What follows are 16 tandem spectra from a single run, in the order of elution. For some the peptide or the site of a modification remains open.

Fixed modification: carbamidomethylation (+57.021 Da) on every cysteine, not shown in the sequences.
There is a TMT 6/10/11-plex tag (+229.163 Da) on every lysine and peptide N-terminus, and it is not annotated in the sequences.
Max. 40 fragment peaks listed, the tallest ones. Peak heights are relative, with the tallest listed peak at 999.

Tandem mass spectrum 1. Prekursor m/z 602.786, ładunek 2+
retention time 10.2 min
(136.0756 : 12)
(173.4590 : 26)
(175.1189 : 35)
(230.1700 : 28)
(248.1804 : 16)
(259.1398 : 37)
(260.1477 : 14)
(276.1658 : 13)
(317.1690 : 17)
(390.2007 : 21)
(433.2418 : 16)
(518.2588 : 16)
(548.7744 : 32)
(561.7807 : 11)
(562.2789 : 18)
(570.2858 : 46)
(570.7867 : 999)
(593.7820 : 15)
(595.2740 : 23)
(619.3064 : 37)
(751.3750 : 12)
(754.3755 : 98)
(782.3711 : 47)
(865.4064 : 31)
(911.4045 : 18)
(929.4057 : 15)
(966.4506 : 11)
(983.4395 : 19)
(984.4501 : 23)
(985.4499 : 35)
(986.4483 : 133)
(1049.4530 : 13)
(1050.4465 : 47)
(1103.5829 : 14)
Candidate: CQTYM(ox)TR (confidence 90%)
Monoisotopic mass: 1203.5579 Da
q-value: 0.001
Organism: Homo sapiens
Cleavage: one end was not made by the enzyme
Peaks accounted for:
175.1189 → y1
276.1658 → y2
390.2007 → b1
518.2588 → b2
619.3064 → b3
782.3711 → b4
929.4057 → b5
259.1398 → y2-17
751.3750 → y6-64
865.4064 → b5-64
966.4506 → b6-64
754.3755 → a4
570.7867 → p-64^2
593.7820 → p-18^2
136.0756 → Y immonium
230.1700 → whole tag

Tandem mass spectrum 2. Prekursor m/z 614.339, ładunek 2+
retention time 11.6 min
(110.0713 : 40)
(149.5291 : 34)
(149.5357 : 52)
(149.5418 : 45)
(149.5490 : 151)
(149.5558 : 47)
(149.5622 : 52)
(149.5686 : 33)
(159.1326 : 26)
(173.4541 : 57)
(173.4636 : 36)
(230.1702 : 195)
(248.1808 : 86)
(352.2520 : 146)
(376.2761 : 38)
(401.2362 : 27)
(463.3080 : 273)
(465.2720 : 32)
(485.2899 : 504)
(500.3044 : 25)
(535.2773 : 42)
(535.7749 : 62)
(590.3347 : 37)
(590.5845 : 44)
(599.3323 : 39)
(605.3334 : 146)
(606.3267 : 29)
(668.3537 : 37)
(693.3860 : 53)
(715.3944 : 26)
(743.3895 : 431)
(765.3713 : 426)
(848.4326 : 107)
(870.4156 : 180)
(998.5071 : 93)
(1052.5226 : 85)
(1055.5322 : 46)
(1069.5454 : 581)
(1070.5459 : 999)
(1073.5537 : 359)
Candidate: GNVAGDSK with a sodium ion in place of a proton (+21.982 Da); the site is not settled (confidence 90%)
Peaks accounted for:
376.2761 → y1
463.3080 → y2
401.2362 → b2
500.3044 → b3
765.3713 → b6
605.3334 → p-18^2
230.1702 → whole tag

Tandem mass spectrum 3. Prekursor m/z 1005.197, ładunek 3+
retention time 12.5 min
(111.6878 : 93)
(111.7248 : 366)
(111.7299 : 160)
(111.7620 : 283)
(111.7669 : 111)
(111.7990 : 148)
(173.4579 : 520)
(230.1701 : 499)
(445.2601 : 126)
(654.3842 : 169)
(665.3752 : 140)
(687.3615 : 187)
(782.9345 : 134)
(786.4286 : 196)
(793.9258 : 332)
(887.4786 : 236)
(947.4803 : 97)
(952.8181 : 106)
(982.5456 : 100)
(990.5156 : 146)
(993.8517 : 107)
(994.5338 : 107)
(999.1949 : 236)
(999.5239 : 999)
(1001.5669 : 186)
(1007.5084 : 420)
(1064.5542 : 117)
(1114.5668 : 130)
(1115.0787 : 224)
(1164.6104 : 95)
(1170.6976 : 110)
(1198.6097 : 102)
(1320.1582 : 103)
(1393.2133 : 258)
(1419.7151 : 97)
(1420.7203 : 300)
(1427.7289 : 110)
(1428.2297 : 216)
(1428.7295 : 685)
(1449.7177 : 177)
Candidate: SQNQVTIPSQDQEHGHKENK + a sodium ion in place of a proton (+21.982 Da) (site open) (confidence 40%); none of these (confidence 60%)
Peaks accounted for:
1170.6976 → y6
654.3842 → y7^2
793.9258 → y9^2
1007.5084 → y13^2
1114.5668 → y15^2
445.2601 → b2
687.3615 → b4
786.4286 → b5
887.4786 → b6
1427.7289 → b11
982.5456 → b7-18
999.1949 → p-18^3
999.5239 → p-17^3
230.1701 → whole tag

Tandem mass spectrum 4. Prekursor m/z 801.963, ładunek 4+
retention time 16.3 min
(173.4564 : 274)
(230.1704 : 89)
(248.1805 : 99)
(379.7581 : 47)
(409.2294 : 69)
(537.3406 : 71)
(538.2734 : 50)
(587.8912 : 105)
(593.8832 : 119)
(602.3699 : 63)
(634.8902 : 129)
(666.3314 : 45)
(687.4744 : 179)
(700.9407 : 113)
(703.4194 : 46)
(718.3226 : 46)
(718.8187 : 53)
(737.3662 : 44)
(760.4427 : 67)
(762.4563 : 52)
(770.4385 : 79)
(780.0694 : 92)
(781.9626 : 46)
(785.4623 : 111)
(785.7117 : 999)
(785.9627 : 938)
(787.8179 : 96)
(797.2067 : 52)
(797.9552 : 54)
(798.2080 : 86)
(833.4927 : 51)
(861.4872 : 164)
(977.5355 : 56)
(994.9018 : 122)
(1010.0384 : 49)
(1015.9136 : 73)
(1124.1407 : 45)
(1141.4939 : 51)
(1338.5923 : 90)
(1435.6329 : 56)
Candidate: KETKPEPM(ox)EEDLPENKK picked at isotope +1 (confidence 80%); none of these (confidence 20%)
Peaks accounted for:
537.3406 → y5^2
593.8832 → y6^2
587.8912 → b4^2
700.9407 → b6^2
785.7117 → p-64^4
797.2067 → p-18^4
230.1704 → whole tag
785.9627 → p-64^4 13C

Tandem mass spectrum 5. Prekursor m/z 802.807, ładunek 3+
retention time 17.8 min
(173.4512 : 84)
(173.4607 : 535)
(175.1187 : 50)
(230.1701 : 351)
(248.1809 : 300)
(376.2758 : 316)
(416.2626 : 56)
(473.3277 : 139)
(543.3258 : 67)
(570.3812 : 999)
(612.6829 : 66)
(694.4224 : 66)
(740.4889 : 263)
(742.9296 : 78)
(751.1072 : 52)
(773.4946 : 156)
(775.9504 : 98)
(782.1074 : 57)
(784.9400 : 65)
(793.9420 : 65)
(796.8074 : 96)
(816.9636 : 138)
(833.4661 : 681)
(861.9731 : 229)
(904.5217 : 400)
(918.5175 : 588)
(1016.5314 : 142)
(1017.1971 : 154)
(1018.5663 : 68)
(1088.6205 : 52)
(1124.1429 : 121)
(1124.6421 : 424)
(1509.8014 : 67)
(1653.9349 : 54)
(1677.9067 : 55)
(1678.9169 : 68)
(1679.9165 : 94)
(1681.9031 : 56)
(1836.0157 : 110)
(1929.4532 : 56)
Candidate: GKEPCKYDGIPPK picked at isotope +1 (confidence 99%)
Monoisotopic mass: 2404.3960 Da
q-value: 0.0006
Organism: Homo sapiens
Peaks accounted for:
376.2758 → y1
473.3277 → y2
570.3812 → y3
740.4889 → y5
1018.5663 → y7
816.9636 → y10^2
773.4946 → b3
694.4224 → b6^2
775.9504 → b7^2
833.4661 → b8^2
861.9731 → b9^2
1836.0157 → b10
918.5175 → b10^2
796.8074 → p-17^3
230.1701 → whole tag

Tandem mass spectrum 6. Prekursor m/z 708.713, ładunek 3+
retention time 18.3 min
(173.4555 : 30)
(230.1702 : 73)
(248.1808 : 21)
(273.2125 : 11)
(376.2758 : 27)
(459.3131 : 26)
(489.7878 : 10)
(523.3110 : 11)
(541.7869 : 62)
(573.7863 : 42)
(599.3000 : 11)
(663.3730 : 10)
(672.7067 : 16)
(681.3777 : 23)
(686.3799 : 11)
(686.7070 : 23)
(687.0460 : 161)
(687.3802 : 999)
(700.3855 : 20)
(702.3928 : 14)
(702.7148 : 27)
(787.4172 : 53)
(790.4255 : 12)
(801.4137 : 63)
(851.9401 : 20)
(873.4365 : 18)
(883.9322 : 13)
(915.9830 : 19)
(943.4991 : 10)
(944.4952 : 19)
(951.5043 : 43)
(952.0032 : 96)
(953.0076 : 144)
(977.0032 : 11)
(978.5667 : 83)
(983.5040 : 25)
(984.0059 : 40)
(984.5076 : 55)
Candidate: none found

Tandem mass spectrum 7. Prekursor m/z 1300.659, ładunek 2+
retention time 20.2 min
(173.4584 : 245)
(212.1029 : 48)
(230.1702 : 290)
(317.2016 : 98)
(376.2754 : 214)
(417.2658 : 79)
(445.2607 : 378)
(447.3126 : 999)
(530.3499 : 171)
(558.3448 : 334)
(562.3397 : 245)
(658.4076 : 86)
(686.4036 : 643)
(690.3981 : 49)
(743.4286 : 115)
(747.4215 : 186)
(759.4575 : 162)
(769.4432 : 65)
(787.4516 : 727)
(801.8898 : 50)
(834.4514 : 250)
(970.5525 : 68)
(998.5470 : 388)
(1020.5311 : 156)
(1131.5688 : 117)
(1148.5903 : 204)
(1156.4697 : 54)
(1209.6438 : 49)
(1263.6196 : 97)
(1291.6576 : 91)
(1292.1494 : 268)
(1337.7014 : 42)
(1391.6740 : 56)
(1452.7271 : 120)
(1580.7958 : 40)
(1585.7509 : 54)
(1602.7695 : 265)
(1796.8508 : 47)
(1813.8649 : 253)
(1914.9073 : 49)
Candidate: SQIQTPNPNQDQWSGQN(deam)AK (confidence 99%)
Monoisotopic mass: 2599.3032 Da
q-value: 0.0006
Organism: Homo sapiens
Peaks accounted for:
376.2754 → y1
447.3126 → y2
562.3397 → y3
690.3981 → y4
747.4215 → y5
834.4514 → y6
1020.5311 → y7
1148.5903 → y8
1263.6196 → y9
1391.6740 → y10
1602.7695 → y12
801.8898 → y12^2
1813.8649 → y14
1914.9073 → y15
317.2016 → b1
445.2607 → b2
558.3448 → b3
686.4036 → b4
787.4516 → b5
998.5470 → b7
1209.6438 → b9
1337.7014 → b10
1452.7271 → b11
1580.7958 → b12
1131.5688 → y8-17
1585.7509 → y12-17
1796.8508 → y14-17
769.4432 → b5-18
417.2658 → a2
530.3499 → a3
658.4076 → a4
759.4575 → a5
970.5525 → a7
1291.6576 → p-18^2
1292.1494 → p-17^2
212.1029 → int(PN)
230.1702 → whole tag

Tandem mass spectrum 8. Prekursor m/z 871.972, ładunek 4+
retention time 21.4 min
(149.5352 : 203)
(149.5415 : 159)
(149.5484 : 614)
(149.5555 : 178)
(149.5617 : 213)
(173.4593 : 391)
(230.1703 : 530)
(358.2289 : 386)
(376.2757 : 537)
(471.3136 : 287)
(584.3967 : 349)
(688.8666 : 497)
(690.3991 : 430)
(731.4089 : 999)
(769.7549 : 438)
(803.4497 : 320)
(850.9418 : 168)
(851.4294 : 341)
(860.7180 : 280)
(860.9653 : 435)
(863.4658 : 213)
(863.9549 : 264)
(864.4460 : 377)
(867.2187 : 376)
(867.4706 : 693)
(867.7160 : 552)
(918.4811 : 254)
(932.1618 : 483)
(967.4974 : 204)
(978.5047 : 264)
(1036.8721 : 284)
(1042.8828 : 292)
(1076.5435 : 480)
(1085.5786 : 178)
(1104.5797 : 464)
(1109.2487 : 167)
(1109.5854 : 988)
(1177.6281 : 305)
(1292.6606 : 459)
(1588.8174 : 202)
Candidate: QLIFTTEDN(deam)GKENKTPSSDAQDK picked at isotope +1 (confidence 80%); QLIFTTEDNGKEN(deam)KTPSSDAQDK picked at isotope +1 (confidence 5%)
Organism: Homo sapiens
Peaks accounted for for the leading candidate:
376.2757 → y1
690.3991 → y4
1076.5435 → y8
731.4089 → y14^3
967.4974 → y20^3
1042.8828 → y22^3
358.2289 → b1
471.3136 → b2
584.3967 → b3
1177.6281 → b8
1292.6606 → b9
803.4497 → b15^3
932.1618 → b19^3
1036.8721 → b22^3
867.2187 → p-18^4
867.4706 → p-17^4
230.1703 → whole tag
867.7160 → p-17^4 13C

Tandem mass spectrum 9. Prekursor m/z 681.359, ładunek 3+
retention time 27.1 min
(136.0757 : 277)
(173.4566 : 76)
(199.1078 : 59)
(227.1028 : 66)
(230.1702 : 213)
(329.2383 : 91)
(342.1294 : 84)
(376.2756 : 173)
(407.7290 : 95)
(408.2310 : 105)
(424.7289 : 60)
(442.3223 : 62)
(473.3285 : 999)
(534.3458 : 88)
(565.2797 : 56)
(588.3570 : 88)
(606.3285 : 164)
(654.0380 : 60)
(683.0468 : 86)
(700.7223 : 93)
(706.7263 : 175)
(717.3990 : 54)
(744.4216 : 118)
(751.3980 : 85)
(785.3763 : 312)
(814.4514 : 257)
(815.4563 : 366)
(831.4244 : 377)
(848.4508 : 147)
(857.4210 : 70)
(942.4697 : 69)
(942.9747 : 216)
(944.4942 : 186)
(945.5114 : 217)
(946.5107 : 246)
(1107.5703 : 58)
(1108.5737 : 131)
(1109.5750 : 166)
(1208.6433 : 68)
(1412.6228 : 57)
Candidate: unidentified

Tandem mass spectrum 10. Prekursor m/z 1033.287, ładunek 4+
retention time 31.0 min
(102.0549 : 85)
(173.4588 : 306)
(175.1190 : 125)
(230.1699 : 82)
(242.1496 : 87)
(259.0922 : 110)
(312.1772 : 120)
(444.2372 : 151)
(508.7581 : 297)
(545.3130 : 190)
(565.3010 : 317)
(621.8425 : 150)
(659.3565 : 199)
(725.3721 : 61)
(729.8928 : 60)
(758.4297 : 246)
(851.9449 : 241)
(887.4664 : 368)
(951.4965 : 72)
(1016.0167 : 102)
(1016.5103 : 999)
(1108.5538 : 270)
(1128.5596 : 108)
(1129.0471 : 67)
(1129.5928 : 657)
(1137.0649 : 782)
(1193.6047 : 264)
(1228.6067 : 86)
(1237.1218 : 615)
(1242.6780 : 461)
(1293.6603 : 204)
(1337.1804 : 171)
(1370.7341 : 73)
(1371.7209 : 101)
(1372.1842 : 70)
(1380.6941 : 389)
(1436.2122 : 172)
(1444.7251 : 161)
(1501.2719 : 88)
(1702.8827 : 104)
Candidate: LSN(deam)NVEELLQSSLSLGGQEQAPEHKQEQGVEHR (confidence 95%)
Monoisotopic mass: 4129.1082 Da
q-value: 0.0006
Organism: Homo sapiens
Peaks accounted for:
175.1190 → y1
312.1772 → y2
725.3721 → y6
1702.8827 → y12
851.9449 → y12^2
951.4965 → y14^2
1016.0167 → y15^2
1108.5538 → y17^2
1137.0649 → y18^2
1193.6047 → y19^2
1237.1218 → y20^2
1293.6603 → y21^2
1337.1804 → y22^2
1380.6941 → y23^2
1444.7251 → y24^2
1501.2719 → y25^2
545.3130 → b3
659.3565 → b4
758.4297 → b5
887.4664 → b6
1016.5103 → b7
1129.5928 → b8
1242.6780 → b9
1370.7341 → b10
729.8928 → y10-18^2
1128.5596 → y18-17^2
1228.6067 → y20-17^2
1372.1842 → y23-17^2
1436.2122 → y24-17^2
242.1496 → int(LQ)
259.0922 → int(EE)
102.0549 → E immonium
230.1699 → whole tag

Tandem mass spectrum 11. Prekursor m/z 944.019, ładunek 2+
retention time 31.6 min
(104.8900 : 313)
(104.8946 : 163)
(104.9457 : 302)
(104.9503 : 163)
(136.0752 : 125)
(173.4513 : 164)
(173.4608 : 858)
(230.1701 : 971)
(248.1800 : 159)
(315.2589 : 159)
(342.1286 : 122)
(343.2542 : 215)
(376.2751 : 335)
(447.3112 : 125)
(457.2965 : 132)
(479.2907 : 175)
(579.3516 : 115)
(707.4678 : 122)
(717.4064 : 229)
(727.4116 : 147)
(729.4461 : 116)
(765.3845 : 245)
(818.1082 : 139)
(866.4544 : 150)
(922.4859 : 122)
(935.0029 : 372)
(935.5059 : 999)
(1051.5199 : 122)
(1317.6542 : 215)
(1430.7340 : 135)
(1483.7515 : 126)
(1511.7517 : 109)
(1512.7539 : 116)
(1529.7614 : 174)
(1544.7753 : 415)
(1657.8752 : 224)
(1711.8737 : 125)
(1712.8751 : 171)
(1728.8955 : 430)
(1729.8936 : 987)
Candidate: INLNSEEEALFK, carrying a sodium ion in place of a proton (+21.982 Da) at an undetermined site (confidence 90%)
Organism: Homo sapiens
Peaks accounted for:
376.2751 → y1
707.4678 → y4
1317.6542 → y9
1430.7340 → y10
1544.7753 → y11
343.2542 → b1
457.2965 → b2
922.4859 → b6
1051.5199 → b7
1511.7517 → b11
315.2589 → a1
1483.7515 → a11
935.0029 → p-18^2
935.5059 → p-17^2
230.1701 → whole tag
1512.7539 → b11 13C

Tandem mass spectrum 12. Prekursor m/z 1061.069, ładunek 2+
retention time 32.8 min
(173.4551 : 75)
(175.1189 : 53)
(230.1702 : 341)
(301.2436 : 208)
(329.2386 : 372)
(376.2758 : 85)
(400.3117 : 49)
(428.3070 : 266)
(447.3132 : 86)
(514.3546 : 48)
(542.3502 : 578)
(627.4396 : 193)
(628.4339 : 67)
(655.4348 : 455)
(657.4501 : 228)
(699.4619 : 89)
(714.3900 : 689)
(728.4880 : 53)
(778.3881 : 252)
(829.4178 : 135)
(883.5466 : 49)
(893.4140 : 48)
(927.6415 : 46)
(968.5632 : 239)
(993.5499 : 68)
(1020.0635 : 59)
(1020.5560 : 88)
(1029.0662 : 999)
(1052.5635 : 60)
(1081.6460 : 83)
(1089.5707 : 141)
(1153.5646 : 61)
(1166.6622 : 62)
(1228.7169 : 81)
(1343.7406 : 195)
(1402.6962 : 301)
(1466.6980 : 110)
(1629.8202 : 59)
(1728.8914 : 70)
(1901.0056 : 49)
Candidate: VVNLPTDLFN(deam)SVM(ox)NVGR (confidence 99%)
Monoisotopic mass: 2120.1139 Da
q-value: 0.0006
Peaks accounted for:
175.1189 → y1
778.3881 → y7
893.4140 → y8
1153.5646 → y10
1466.6980 → y13
329.2386 → b1
428.3070 → b2
542.3502 → b3
655.4348 → b4
968.5632 → b7
1081.6460 → b8
1228.7169 → b9
1343.7406 → b10
714.3900 → y7-64
829.4178 → y8-64
1089.5707 → y10-64
1402.6962 → y13-64
1629.8202 → y15-64
1728.8914 → y16-64
301.2436 → a1
400.3117 → a2
514.3546 → a3
627.4396 → a4
1029.0662 → p-64^2
230.1702 → whole tag

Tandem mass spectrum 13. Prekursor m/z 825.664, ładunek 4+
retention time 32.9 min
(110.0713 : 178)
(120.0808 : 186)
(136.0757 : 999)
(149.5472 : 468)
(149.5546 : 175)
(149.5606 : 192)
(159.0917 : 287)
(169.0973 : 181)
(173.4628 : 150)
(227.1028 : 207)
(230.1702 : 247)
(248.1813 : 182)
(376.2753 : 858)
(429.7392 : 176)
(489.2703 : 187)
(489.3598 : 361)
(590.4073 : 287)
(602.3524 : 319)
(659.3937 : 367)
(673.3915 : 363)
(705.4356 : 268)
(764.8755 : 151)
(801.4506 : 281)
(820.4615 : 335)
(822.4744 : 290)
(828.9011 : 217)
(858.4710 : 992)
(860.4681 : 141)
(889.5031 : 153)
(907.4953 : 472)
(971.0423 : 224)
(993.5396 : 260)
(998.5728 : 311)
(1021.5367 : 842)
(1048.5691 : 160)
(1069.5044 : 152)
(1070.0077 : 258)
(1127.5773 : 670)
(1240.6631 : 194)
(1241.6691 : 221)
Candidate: QMLAQGYPAYTTSCAWLGYSDDTLK picked at isotope +1 (confidence 99%)
Monoisotopic mass: 3297.6092 Da
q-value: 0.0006
Organism: Homo sapiens
Peaks accounted for:
376.2753 → y1
489.3598 → y2
590.4073 → y3
705.4356 → y4
820.4615 → y5
907.4953 → y6
1127.5773 → y8
1240.6631 → y9
489.2703 → b2
602.3524 → b3
673.3915 → b4
801.4506 → b5
858.4710 → b6
1021.5367 → b7
993.5396 → a7
169.0973 → int(PA)
136.0757 → Y immonium
159.0917 → W immonium
230.1702 → whole tag
1241.6691 → y9 13C

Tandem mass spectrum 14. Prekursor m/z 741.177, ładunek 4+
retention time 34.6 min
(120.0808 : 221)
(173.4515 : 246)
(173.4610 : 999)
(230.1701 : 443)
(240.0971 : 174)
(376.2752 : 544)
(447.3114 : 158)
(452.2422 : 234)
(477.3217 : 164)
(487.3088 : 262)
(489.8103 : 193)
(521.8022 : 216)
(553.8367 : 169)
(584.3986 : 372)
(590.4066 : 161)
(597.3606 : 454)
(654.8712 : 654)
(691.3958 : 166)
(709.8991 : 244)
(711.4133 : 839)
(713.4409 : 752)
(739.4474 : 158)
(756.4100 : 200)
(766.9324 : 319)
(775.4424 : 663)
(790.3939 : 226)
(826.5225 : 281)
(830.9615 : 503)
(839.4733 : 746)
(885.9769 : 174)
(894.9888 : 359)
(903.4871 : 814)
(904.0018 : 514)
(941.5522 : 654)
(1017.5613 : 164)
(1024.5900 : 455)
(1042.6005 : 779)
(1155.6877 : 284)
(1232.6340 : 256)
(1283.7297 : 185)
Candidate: LLQELDTLQQQLDSQNMKK picked at isotope +1 (confidence 99%)
Monoisotopic mass: 2959.6621 Da
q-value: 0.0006
Organism: Homo sapiens
Peaks accounted for:
376.2752 → y1
489.8103 → y4^2
553.8367 → y5^2
597.3606 → y6^2
654.8712 → y7^2
711.4133 → y8^2
775.4424 → y9^2
839.4733 → y10^2
584.3986 → b3
713.4409 → b4
826.5225 → b5
941.5522 → b6
1042.6005 → b7
1155.6877 → b8
1283.7297 → b9
766.9324 → y9-17^2
830.9615 → y10-17^2
894.9888 → y11-17^2
1024.5900 → b7-18
230.1701 → whole tag

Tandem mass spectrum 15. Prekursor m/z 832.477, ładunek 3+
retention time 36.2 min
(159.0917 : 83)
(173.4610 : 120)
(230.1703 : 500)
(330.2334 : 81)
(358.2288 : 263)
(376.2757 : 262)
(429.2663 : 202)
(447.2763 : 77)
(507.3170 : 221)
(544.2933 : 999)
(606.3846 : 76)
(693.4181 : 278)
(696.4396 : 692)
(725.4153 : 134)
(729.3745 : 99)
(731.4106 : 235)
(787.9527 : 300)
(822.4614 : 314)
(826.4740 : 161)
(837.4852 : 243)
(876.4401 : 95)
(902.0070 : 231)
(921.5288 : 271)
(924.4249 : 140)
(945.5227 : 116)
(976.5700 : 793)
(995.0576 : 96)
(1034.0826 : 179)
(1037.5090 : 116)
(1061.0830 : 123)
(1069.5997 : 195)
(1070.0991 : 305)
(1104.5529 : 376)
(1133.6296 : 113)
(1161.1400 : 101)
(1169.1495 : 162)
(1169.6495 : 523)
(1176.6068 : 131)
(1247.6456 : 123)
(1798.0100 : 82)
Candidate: QAN(deam)GQFIDKLVESVMK (confidence 99%)
Monoisotopic mass: 2494.4074 Da
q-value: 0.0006
Organism: Homo sapiens
Peaks accounted for:
376.2757 → y1
507.3170 → y2
606.3846 → y3
693.4181 → y4
822.4614 → y5
921.5288 → y6
696.4396 → y8^2
976.5700 → y13^2
1034.0826 → y14^2
1069.5997 → y15^2
358.2288 → b1
429.2663 → b2
544.2933 → b3
729.3745 → b5
876.4401 → b6
1104.5529 → b8
731.4106 → b9^2
787.9527 → b10^2
837.4852 → b11^2
902.0070 → b12^2
945.5227 → b13^2
995.0576 → b14^2
1061.0830 → y15-17^2
330.2334 → a1
826.4740 → p-18^3
230.1703 → whole tag
1070.0991 → y15^2 13C

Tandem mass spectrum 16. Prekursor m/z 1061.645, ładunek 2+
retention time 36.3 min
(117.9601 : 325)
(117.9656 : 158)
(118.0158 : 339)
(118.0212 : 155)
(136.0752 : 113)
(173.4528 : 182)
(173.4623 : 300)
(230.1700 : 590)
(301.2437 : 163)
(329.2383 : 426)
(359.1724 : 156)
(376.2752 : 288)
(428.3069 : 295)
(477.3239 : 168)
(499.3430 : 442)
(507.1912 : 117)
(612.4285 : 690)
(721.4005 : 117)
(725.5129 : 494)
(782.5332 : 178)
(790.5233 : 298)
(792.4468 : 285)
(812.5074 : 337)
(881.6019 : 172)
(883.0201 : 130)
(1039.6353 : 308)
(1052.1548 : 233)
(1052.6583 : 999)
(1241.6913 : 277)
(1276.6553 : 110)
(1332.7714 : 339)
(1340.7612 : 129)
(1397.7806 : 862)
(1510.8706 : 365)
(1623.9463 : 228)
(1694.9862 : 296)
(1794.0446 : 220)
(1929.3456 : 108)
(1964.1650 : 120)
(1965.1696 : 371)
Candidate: VVALIGVATAADTLVTK + a sodium ion in place of a proton (+21.982 Da) (site open) (confidence 90%)
Organism: Homo sapiens
Peaks accounted for:
376.2752 → y1
477.3239 → y2
790.5233 → y5
1241.6913 → y10
1340.7612 → y11
1397.7806 → y12
1510.8706 → y13
1623.9463 → y14
1694.9862 → y15
1794.0446 → y16
329.2383 → b1
428.3069 → b2
499.3430 → b3
612.4285 → b4
725.5129 → b5
782.5332 → b6
881.6019 → b7
1332.7714 → b12
301.2437 → a1
230.1700 → whole tag

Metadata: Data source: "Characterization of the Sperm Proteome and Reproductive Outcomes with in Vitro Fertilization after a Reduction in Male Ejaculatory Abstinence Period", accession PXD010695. Sample from Homo sapiens. The enzyme used for digestion was trypsin. The mass spectrometer used was Orbitrap Fusion, with HCD as the fragmentation method.